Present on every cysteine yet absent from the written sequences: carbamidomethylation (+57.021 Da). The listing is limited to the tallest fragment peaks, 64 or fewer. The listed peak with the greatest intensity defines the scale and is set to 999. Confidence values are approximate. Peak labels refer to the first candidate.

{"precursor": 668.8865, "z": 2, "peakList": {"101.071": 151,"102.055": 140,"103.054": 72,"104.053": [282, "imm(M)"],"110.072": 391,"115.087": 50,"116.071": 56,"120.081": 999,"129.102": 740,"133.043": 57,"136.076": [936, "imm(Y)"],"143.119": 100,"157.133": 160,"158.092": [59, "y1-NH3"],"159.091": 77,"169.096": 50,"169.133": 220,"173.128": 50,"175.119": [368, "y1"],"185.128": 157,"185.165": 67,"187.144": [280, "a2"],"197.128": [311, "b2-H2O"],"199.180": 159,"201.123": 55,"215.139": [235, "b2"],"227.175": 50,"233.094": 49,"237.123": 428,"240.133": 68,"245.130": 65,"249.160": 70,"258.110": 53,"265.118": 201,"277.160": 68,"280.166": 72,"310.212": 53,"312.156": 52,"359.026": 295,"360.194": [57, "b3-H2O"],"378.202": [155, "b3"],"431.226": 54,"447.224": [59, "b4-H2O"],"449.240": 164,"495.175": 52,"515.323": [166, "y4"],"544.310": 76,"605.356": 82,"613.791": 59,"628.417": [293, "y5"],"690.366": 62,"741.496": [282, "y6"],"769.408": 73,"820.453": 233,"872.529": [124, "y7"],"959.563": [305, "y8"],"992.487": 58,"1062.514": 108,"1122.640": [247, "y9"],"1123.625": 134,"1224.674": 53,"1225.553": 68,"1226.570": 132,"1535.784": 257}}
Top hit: LTYSMILNLLR
Estimated confidence: almost certain
Modified residues: none
Molecular formula: C61H105N15O16S
Explained intensity: 37%
Bond coverage: 7 of 10
Taxon: Nematostella vectensis
Measured neutral mass: 1335.758 Da
Residues whose order the peaks leave open: L1-T2, N8-L10

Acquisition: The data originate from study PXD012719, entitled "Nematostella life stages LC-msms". Sample: Nematostella vectensis. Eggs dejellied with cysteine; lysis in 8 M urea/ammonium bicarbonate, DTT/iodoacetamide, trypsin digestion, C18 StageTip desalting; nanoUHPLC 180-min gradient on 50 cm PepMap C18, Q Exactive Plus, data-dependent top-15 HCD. Proteolysis: trypsin. These are deconvoluted peaks, so an ion of higher charge, the precursor included, can appear at its 1+ m/z.